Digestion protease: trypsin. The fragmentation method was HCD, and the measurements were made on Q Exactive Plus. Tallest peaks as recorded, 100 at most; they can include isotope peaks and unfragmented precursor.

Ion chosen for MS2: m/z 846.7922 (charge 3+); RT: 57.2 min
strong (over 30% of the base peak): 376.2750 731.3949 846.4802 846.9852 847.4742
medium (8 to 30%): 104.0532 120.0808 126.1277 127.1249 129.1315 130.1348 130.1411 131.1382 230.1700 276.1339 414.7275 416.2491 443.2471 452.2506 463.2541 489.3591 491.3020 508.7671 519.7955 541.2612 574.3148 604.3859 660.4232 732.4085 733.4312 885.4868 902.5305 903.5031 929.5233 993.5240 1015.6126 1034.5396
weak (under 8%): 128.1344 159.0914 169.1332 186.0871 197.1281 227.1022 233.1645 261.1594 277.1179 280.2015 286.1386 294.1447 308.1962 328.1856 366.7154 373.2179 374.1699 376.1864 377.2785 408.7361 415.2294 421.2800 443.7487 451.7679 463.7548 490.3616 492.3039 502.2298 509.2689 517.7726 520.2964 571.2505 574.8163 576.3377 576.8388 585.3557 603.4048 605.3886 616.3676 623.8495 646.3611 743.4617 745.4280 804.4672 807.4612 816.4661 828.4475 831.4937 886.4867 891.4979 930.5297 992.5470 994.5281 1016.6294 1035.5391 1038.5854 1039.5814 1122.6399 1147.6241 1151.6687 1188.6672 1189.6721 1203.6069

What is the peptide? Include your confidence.
(tmt)-STDLVASMIVDALGEM(ox)GNIK(tmt) 0.99

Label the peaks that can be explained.
104.0532 = imm. M, 126.1277 = reporter, 127.1249 = reporter, 128.1344 = reporter, 129.1315 = reporter, 130.1348 = reporter, 130.1411 = reporter, 131.1382 = reporter, 230.1700 = whole tag, 286.1386 = int VDA, 328.1856 = int DLV, 376.2750 = y1, 377.2785 = y1 iso1, 489.3591 = y2, 490.3616 = y2 iso1, 603.4048 = y3, 646.3611 = b4, 660.4232 = y4, 743.4617 = y5-CH4SO, 745.4280 = b5, 807.4612 = y5, 816.4661 = b6, 885.4868 = b7-H2O, 886.4867 = b7-H2O iso1, 903.5031 = b7, 929.5233 = y7-CH4SO, 930.5297 = y7-CH4SO iso1, 993.5240 = y7, 994.5281 = y7 iso1, 1034.5396 = b8, 1035.5391 = b8 iso1, 1147.6241 = b9

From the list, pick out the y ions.
y1, y2, y3, y4, y5 and y7.

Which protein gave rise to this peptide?
HEAT repeat domain-containing protein (DQK91_12870, A0A6P1ZFV3), residues 199 to 218.

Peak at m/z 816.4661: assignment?
mz=816.4661; ion=b6; description=the first 6 residues (STDLVA), charge 1+

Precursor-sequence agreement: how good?
Calculated m/z 846.7902 implies an error of +2.4 ppm.